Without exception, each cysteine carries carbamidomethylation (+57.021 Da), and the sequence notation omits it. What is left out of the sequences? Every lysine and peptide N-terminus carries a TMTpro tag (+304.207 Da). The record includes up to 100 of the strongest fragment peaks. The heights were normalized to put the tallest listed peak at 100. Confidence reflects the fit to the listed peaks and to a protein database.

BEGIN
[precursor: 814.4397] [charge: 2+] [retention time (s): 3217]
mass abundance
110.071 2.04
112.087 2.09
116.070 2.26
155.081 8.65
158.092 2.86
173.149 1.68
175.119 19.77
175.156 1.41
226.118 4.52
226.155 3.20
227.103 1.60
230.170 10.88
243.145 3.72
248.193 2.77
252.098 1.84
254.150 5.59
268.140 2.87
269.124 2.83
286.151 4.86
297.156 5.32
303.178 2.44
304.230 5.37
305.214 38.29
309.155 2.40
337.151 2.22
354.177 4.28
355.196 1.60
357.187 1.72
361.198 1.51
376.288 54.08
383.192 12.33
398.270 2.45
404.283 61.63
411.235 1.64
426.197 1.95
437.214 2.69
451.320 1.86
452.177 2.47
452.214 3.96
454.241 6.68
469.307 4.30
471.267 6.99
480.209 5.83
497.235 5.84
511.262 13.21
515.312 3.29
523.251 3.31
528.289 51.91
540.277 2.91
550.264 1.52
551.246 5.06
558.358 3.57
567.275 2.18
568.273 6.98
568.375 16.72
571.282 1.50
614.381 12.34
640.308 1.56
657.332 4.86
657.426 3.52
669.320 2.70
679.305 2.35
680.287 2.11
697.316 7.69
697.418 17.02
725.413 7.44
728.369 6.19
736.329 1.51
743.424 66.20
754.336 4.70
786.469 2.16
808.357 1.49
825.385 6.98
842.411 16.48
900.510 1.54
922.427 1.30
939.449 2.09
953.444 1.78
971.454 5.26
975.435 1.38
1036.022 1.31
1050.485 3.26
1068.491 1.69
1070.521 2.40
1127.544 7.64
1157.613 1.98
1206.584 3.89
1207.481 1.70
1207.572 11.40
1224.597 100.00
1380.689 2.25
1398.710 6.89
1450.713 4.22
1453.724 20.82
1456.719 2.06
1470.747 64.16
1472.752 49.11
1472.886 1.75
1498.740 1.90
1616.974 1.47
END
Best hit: VPGVENAEGPAQR (confidence 99%)
Formula: C63[13C]7H115N19[15N]2O23; Explained intensity: 55%; From protein: Protein phosphatase 1 regulatory subunit 12C (Ppp1r12c, Q3UMT1); Protein positions: 597-609; Species: Mus musculus; Order taken from the database: P10-A11
Peak labels:
1224.597 y(12)+
404.283 b(1)+
376.288 a(1)+
528.289 y(5)+
305.214 tag ion
175.119 y(1)+
842.411 y(8)+
511.262 y(5)-NH3+
383.192 internal PGVE
1207.572 y(12)-NH3+
155.081 internal PG
1127.544 y(11)+
471.267 y(4)+
568.273 internal PGVENA
825.385 y(8)-NH3+
454.241 y(4)-NH3+
728.369 y(7)+
497.235 internal PGVEN
254.150 internal PGV
297.156 internal PAQ
971.454 y(9)+
286.151 y(2)-NH3+
657.332 y(6)+
226.118 internal GPA
354.177 internal GPAQ
1206.584 y(12)-H2O+
558.358 b(3)+
657.426 b(4)+
158.092 y(1)-NH3+
303.178 y(2)+
1070.521 y(10)+
786.469 b(5)+
112.087 imm(R-NH3)
1157.613 b(9)+
953.444 y(9)-H2O+
357.187 y(3)-NH3+
640.308 y(6)-NH3+
900.510 b(6)+

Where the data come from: The biological material was derived from Mus musculus. Recorded for this sample: material: chondrocytes; extract: total protein (unenriched); fraction: 07. The protein sample was treated with trypsin for digestion. The mass spectrometer used for acquisition was Orbitrap Fusion Lumos.